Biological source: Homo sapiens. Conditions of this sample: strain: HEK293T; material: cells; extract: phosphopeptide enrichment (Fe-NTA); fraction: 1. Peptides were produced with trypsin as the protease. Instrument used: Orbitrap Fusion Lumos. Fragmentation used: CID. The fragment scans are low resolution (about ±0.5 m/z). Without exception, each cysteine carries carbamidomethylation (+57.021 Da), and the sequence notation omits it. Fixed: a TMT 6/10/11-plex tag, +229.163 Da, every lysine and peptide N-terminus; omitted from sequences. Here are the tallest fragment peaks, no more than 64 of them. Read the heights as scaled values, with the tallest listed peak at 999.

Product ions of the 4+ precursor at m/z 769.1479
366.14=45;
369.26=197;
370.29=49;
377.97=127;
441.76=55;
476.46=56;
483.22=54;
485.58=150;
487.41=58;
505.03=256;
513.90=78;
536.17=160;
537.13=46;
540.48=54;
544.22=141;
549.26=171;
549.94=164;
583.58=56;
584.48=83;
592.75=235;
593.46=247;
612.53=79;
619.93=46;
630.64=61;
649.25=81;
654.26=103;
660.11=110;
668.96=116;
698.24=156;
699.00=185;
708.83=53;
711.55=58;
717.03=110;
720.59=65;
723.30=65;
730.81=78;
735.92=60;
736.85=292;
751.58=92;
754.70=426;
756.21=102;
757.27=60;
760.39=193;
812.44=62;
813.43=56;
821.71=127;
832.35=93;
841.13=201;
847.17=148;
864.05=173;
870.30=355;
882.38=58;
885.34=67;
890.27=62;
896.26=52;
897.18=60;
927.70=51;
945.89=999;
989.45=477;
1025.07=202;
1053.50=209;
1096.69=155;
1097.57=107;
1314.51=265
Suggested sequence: ASVGPLQSGASPTPSISASASTLQLS(+79.97)PPR
Confidence: firm
Other possibilities: none in contention
Modifications: phosphorylation on S26; Molecular formula: C126[13C]4H219N35[15N]O47P; Precursor mass error: -2.3 ppm; Share of listed intensity explained: 37%; Cleavages seen: 11 of 28; Protein match: Zinc finger protein 280D (ZNF280D, Q6N043); Protein positions: 520-548; Taxon: Homo sapiens; Observed mass: 3072.562 Da; Order not fixed by the main ion series: A1-V3, P5-Q7, G9-S11, P12-S15, I16-S17, A18-T22, L23-Q24, P27-R29
Ion assignments: y3+ at 369.26 | b3+ at 487.41 | y4+ at 536.17 | y4+ isotope at 537.13 | b4+ at 544.22 | y5+ at 649.25 | y12++ at 654.26 | y14++ at 754.70 | y6-NH3+ at 760.39 | b7+ at 882.38 | y7+ at 890.27 | y18++ at 945.89 | y19++ or b20-H2O++ at 989.45 | y21++ at 1053.50 | y22++ at 1096.69